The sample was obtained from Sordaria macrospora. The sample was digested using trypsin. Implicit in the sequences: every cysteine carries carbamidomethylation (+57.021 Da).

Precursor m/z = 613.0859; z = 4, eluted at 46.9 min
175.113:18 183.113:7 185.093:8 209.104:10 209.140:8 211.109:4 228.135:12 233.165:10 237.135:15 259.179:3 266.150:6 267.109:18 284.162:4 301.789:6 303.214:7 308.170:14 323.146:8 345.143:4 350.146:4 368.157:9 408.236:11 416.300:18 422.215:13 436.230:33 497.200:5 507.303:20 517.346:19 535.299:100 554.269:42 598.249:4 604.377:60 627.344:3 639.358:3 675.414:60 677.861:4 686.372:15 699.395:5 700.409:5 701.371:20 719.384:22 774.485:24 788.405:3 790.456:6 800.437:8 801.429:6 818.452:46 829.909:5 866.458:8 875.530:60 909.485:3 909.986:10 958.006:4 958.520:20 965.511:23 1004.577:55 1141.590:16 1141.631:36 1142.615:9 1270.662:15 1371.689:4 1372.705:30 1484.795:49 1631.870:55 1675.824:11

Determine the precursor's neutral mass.
2448.314 Da, obtained as 4 × (m/z − 1.00728).

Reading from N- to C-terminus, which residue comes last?
Arginine, i.e. R.

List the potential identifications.
- LNAHVPSVFLTEHETVASTLKR | 99%

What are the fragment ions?
| m/z | ion |
|---|---|
| 185.093 | int PS |
| 209.104 | int AH |
| 209.140 | int HV-CO |
| 211.109 | b2-NH3 |
| 228.135 | b2 |
| 237.135 | int HV |
| 259.179 | y4(2+) |
| 266.150 | int VPS-H2O |
| 267.109 | int EH |
| 284.162 | int VPS |
| 303.214 | y2 |
| 308.170 | b6-NH3(2+) |
| 323.146 | int NAH |
| 350.146 | int TEH-H2O |
| 368.157 | int TEH |
| 408.236 | a4 |
| 416.300 | y3 |
| 422.215 | int NAHV |
| 436.230 | b4 |
| 497.200 | int TEHE |
| 507.303 | a5 |
| 517.346 | y4 |
| 535.299 | b5 |
| 604.377 | y5 |
| 675.414 | y6 |
| 677.861 | y12-NH3(2+) |
| 686.372 | y12(2+) |
| 701.371 | b7-H2O |
| 719.384 | b7 |
| 774.485 | y7 |
| 790.456 | a8 |
| 800.437 | b8-H2O |
| 801.429 | b8-NH3 |
| 818.452 | b8 |
| 829.909 | b15-NH3(2+) |
| 875.530 | y8 |
| 909.485 | y16(2+) |
| 958.006 | y17(2+) |
| 965.511 | b9 |
| 1004.577 | y9 |
| 1141.631 | y10 |
| 1270.662 | y11 |
| 1484.795 | y13 |
| 1631.870 | y14 |
| 1675.824 | b15 |

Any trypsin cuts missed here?
1 in total, after K21.

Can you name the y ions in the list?
y2, y3, y4, y5, y6, y7, y8, y9, y10, y11, y12, y13, y14, y16 and y17.

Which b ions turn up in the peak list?
b2, b4, b5, b7, b8, b9 and b15.